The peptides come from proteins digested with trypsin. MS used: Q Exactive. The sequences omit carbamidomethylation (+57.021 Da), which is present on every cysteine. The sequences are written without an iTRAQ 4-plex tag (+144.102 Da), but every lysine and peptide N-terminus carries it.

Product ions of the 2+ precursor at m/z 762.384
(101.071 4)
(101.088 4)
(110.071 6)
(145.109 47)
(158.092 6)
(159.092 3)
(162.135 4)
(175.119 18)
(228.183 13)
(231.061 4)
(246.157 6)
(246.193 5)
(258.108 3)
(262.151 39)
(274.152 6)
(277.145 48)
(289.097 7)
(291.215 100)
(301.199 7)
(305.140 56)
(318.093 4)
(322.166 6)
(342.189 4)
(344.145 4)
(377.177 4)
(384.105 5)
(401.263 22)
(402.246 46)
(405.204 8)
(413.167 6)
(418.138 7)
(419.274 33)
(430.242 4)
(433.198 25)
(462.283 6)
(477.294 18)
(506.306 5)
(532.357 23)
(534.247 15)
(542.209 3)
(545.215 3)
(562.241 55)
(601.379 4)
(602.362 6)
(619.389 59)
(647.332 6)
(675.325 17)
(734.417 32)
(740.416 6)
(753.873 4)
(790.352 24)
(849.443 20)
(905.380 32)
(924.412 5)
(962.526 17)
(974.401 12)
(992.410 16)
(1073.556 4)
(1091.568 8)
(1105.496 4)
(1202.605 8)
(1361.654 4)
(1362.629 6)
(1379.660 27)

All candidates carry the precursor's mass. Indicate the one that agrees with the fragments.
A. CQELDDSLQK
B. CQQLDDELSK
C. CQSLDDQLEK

A (CQELDDSLQK). b and y ions that find a matching peak: 16 for A, 4 for B and 4 for C.

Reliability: confident, 99%
Annotated peaks:
mz,ion
101.071,imm(Q)
145.109,intact tag
231.061,internal DD
258.108,internal QE
277.145,a1
291.215,y1
305.140,b1
318.093,internal DDS
344.145,internal LDD
401.263,y2-H2O
402.246,y2-NH3
405.204,a2
419.274,y2
433.198,b2
532.357,y3
534.247,a3
545.215,b3-NH3
562.241,b3
601.379,y4-H2O
602.362,y4-NH3
619.389,y4
647.332,a4
675.325,b4
734.417,y5
753.873,precursor-NH3 2+
790.352,b5
849.443,y6
905.380,b6
962.526,y7
974.401,b7-H2O
992.410,b7
1073.556,y8-H2O
1091.568,y8
1105.496,b8
1202.605,y9-NH3